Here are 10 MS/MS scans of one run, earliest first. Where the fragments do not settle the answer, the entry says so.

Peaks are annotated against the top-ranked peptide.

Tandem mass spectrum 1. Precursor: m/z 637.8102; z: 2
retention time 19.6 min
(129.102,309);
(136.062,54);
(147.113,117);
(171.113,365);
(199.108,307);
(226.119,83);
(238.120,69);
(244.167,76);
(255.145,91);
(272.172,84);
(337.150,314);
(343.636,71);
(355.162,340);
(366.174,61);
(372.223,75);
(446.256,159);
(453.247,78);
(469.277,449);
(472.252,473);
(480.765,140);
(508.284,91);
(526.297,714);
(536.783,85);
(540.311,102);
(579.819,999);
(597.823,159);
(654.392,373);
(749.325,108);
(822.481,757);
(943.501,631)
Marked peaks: 129.102 y1-H2O, 147.113 y1, 171.113 a2, 199.108 b2, 226.119 int. PQ, 355.162 b4-H3PO4, 372.223 y3, 446.256 y9-H3PO4(2+), 469.277 y4, 526.297 y5, 654.392 y6, 749.325 b7, 822.481 y8
Leading candidate: PTSS[Phospho]PAKGPPQK - very high, 98%
Modifications: phosphorylation on S4 | Calculated monoisotopic mass: 1273.6068 Da | Intensity explained: 54% | Protein match: Treacle protein (TCOF1, Q13428) | Location: 580-591 | Order not fixed by the main ion series: P1-T2, S3-S4, P5-A6, P10-Q11

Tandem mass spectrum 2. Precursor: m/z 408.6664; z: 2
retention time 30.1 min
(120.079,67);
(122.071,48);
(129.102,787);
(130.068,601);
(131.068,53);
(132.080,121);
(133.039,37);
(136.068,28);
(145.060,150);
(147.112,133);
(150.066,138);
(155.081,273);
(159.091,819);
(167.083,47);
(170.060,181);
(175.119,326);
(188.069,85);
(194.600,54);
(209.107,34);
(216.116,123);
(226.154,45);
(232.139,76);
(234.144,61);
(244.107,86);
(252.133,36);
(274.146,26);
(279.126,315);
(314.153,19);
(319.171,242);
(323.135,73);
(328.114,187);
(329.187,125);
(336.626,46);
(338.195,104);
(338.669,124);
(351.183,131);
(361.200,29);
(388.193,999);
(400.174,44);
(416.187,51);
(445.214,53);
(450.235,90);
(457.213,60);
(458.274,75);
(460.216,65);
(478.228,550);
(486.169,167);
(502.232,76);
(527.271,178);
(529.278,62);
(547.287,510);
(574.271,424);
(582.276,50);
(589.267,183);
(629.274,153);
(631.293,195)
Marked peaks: 175.119 y1, 194.600 y4-H3PO4(2+), 232.139 y2, 244.107 b5-H3PO4(2+), 319.171 y3, 388.193 y4-H3PO4, 486.169 y4
Leading candidate: KDSS[Phospho]SGR - high, 90%
Modifications: phosphorylation on S4 | Calculated monoisotopic mass: 815.3175 Da | Intensity explained: 20% | Protein match: SWI/SNF-related matrix-associated actin-dependent regulator of chromatin subfamily A member 4 (SMARCA4, P51532) | Location: 1473-1479 | Termini: one end was not made by the enzyme | Order not fixed by the main ion series: K1-S3

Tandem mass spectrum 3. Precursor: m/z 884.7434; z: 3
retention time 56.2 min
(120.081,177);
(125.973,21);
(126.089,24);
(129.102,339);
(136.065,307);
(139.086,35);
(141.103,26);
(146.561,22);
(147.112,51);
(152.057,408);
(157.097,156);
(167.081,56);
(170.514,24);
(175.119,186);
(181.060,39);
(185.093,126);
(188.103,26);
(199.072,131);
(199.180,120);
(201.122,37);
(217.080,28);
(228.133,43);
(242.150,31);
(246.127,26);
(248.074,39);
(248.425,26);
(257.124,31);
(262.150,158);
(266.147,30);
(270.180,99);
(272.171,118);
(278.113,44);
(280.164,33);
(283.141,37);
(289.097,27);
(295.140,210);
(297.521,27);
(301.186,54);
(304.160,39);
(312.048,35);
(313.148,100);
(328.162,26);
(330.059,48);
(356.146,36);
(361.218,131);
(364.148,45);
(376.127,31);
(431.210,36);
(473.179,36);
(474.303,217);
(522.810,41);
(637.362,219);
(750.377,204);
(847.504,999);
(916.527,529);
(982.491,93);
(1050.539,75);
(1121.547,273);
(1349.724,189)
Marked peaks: 120.081 imm(F), 157.097 a2, 167.081 b2-H2O, 175.119 y1, 185.093 b2, 199.072 int. SE-H2O, 217.080 int. SE, 242.150 int. IQ, 257.124 int. QQ, 262.150 y2, 289.097 int. QC[Carbamidomethyl], 295.140 b3-H2O, 313.148 b3, 361.218 y3, 364.148 int. SEF, 376.127 int. SQC[Carbamidomethyl], 473.179 b4, 474.303 y4, 522.810 y9-H3PO4(2+), 637.362 y5, 847.504 y7, 916.527 y8-H3PO4, 982.491 y16(2+), 1121.547 y19-H3PO4(2+), 1349.724 y12-H3PO4
Leading candidate: PSQC[Carbamidomethyl]SEFIQQSSMKS[Phospho]PLYLVSR - very high, 99%
Modifications: carbamidomethylation on C4 and phosphorylation on S15 | Calculated monoisotopic mass: 2651.2125 Da | Intensity explained: 62% | Protein match: Protein ELYS (AHCTF1, Q8WYP5) | Location: 1128-1149 | Order not fixed by the main ion series: P1-S2, S5-E6, F7-S15, P16-L17

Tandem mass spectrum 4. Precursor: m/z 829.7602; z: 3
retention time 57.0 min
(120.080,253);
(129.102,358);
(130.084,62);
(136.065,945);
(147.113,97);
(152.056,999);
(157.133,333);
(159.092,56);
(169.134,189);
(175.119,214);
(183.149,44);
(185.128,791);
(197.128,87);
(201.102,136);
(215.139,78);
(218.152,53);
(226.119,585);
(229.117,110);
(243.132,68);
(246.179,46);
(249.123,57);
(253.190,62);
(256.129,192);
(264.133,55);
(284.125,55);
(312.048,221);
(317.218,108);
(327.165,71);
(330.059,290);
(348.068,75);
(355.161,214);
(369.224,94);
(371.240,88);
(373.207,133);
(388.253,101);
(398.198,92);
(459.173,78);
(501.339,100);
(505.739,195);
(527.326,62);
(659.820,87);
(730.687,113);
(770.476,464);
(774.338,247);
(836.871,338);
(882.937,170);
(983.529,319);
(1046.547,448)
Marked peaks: 129.102 y1-H2O, 130.084 y1-NH3, 147.113 y1, 157.133 a2, 185.128 b2, 246.179 y2, 317.218 y3, 355.161 int. PQE, 388.253 y4, 501.339 y5, 730.687 y21(3+), 770.476 y8, 882.937 y17(2+), 1046.547 y21-H3PO4(2+)
Leading candidate: IAIPQEAYNAVHVSGS[Phospho]PTALAAVK - low, 50% / IAIPQEAYNAVHVS[Phospho]GSPTALAAVK - low, 40%
Localization is not certain.
Protein match: Transcriptional regulator QRICH1 (QRICH1, Q2TAL8) | Location: 330-353

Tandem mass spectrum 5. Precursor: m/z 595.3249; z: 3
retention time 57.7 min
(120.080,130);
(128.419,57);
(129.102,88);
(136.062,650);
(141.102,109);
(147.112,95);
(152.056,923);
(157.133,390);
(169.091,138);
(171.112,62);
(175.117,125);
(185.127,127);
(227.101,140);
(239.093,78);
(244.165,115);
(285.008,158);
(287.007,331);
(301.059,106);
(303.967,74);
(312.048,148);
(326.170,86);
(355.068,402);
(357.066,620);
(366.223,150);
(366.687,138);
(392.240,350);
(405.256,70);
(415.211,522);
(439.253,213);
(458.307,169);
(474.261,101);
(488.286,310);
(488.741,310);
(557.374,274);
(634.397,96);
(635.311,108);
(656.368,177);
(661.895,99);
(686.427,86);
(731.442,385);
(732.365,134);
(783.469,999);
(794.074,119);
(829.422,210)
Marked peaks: 129.102 y1-H2O, 147.112 y1, 157.133 a2, 185.127 b2, 244.165 y2, 366.223 y7-H3PO4(2+), 366.687 y6(2+), 415.211 y7(2+), 635.311 y5, 731.442 y7-H3PO4, 732.365 y6, 829.422 y7
Leading candidate: AIISTSTIPAPPPIT[Phospho]PK - high, 90%
Modifications: phosphorylation on T15 | Calculated monoisotopic mass: 1782.9533 Da | Intensity explained: 24% | Protein match: Mitotic deacetylase-associated SANT domain protein (MIDEAS, Q6PJG2) | Location: 673-689 | Termini: one end was not made by the enzyme | Order not fixed by the main ion series: A1-I2, I3-A10, P13-T15

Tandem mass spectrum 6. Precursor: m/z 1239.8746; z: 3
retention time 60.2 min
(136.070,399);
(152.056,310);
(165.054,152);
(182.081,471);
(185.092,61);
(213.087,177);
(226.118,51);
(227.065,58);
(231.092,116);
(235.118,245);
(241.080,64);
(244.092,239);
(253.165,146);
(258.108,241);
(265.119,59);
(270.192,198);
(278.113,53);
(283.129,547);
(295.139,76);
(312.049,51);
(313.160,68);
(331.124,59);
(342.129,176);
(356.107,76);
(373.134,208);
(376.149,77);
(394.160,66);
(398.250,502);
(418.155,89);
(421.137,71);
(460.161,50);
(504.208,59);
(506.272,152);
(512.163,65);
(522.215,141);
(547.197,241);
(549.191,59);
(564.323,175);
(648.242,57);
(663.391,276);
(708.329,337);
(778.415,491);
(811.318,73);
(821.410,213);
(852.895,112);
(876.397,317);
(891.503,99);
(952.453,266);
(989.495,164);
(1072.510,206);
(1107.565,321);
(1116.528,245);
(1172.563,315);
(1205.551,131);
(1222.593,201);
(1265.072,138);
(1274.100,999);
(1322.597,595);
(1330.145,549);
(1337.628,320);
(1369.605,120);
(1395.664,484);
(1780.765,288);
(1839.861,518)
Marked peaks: 182.081 y1, 226.118 int. QP, 235.118 int. PH, 244.092 int. DQ, 253.165 b2-NH3, 258.108 int. QE, 265.119 y2-H2O, 270.192 b2, 283.129 y2, 331.124 int. SDQ, 373.134 int. DQE, 394.160 y3-H2O, 398.250 b3, 418.155 int. SSDQ, 421.137 int. MSSD, 506.272 int. PHSAI, 522.215 y4-H2O, 564.323 b5-H3PO4, 663.391 b6-H3PO4, 778.415 b7-H3PO4, 876.397 b7, 891.503 b8-H3PO4, 1072.510 b9-H2O, 1116.528 b21-H3PO4(2+), 1205.551 b10, 1274.100 b24-H3PO4(2+), 1337.628 b12-H3PO4, 1780.765 y16, 1839.861 b17-H3PO4
Leading candidate: IRQPS[Phospho]VDLTDDDQTSSVPHSAISDIMSSDQETY - high, 90%
Modifications: phosphorylation on S5 | Calculated monoisotopic mass: 3716.6037 Da | Intensity explained: 54% | Protein match: Centrosomal protein of 170 kDa (CEP170, Q5SW79) | Location: 1015-1047 | Termini: one end was not made by the enzyme | Order not fixed by the main ion series: I1-R2, P4-D7, L8-D10, D11-V17, P18-E31

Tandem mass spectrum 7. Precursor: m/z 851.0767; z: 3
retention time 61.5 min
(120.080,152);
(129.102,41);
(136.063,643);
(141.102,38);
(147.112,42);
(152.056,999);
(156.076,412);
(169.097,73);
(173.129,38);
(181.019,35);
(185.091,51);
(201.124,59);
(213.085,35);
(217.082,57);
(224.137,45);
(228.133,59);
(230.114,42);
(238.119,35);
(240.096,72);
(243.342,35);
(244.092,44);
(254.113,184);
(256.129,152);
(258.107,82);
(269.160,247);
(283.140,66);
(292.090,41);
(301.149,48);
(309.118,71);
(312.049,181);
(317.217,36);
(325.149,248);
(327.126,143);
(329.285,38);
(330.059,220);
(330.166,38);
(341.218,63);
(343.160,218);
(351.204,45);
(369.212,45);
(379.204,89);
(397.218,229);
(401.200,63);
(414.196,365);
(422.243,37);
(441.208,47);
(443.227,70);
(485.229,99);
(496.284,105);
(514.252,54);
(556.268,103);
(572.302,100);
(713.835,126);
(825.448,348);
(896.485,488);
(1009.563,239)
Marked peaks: 156.076 y1, 230.114 a2, 238.119 int. PAS-H2O, 240.096 b2-H2O, 256.129 int. PAS, 258.107 b2, 269.160 y2, 301.149 int. GKD, 327.126 b3-H3PO4, 330.166 int. SEL, 341.218 int. LVQ, 369.212 int. PASL, 397.218 y3, 401.200 int. LASE, 496.284 y4, 825.448 y7, 896.485 y8, 1009.563 y9
Leading candidate: EQS[Phospho]PSQHGKDPASLLASELVQLH - moderate, 75% / EQSPSQHGKDPAS[Phospho]LLASELVQLH - very low, 10% / EQSPS[Phospho]QHGKDPASLLASELVQLH - very low, 5%
Localization is not certain.
Protein match: Calmodulin-regulated spectrin-associated protein 1 (CAMSAP1, Q5T5Y3) | Location: 860-882

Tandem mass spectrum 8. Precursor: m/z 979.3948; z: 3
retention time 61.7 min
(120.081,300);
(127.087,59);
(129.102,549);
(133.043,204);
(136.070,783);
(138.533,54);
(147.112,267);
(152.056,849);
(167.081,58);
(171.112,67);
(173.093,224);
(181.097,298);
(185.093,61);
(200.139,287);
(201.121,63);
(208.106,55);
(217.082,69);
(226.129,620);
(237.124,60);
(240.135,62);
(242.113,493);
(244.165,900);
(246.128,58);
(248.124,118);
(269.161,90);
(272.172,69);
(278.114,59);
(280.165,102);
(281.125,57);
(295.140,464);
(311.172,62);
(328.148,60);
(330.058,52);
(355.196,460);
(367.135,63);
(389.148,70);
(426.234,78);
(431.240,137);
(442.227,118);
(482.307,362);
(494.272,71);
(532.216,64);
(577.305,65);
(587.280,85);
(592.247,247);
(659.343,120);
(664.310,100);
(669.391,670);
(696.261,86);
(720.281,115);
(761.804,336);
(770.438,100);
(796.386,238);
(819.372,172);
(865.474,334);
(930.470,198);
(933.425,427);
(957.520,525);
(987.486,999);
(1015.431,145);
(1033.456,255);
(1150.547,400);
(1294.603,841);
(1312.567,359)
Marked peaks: 129.102 y1-H2O, 133.043 imm(C(cam)), 147.112 y1, 173.093 b2, 242.113 b3-H3PO4, 244.165 y2, 355.196 b4-H3PO4, 426.234 int. PQSL, 442.227 b5-H3PO4, 669.391 y6, 770.438 y7, 796.386 y15(2+), 930.470 y8, 987.486 y9, 1150.547 y10, 1294.603 y12
Leading candidate: TAS[Phospho]ISS[Phospho]S[Phospho]PSEGTPTVGSYGC[Carbamidomethyl]TPQSLPK - very low, 30% / TAS[Phospho]ISS[Phospho]SPSEGT[Phospho]PTVGSYGC[Carbamidomethyl]TPQSLPK - very low, 25% / TAS[Phospho]ISS[Phospho]SPS[Phospho]EGTPTVGSYGC[Carbamidomethyl]TPQSLPK - very low, 15% / TAS[Phospho]IS[Phospho]SS[Phospho]PSEGTPTVGSYGC[Carbamidomethyl]TPQSLPK - very low, 5%
Localization is not certain.

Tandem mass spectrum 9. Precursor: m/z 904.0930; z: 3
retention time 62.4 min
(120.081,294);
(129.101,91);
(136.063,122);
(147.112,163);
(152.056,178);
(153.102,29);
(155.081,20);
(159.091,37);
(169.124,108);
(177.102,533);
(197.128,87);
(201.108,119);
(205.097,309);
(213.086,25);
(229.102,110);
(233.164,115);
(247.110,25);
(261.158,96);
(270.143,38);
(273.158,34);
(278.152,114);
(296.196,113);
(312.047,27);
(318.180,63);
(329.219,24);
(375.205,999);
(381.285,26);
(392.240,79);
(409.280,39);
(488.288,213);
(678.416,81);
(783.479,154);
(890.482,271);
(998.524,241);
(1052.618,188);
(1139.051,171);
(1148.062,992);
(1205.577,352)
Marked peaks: 120.081 imm(F), 129.101 y1-H2O, 147.112 y1, 177.102 a2, 197.128 int. PV, 205.097 b2, 233.164 int. FI-CO, 261.158 int. FI, 270.143 int. PAT, 278.152 y2, 296.196 int. PVV, 318.180 b3, 375.205 y3, 392.240 y7(2+), 409.280 int. PVVI, 488.288 y4, 783.479 y7, 890.482 y16(2+), 998.524 y18(2+), 1052.618 y10, 1148.062 y21-H3PO4(2+)
Leading candidate: GFIDS[Phospho]DTDAEEERIPATPVVIPMK - high, 85%
Modifications: phosphorylation on S5 | Calculated monoisotopic mass: 2709.2609 Da | Intensity explained: 78% | Protein match: Mediator of DNA damage checkpoint protein 1 (MDC1, Q14676) | Location: 325-348 | Termini: one end was not made by the enzyme | Order not fixed by the main ion series: G1-F2, D4-D6, T7-D8, A9-I14, P15-T17, P18-V20

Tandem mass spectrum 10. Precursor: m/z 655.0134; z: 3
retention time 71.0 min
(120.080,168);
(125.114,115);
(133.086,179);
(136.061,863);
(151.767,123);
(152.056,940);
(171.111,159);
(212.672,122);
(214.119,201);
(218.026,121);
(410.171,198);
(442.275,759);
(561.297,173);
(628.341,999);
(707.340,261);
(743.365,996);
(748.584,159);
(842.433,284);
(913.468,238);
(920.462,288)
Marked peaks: no ion series assigned
Leading candidate: unassigned

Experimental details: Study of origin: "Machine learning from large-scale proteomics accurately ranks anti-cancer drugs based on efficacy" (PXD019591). Species sampled: Homo sapiens. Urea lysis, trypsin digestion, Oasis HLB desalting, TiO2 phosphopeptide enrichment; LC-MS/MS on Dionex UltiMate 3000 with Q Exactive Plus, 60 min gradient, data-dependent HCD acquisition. The peptides result from digestion with trypsin. For these measurements the instrument was Q Exactive Plus.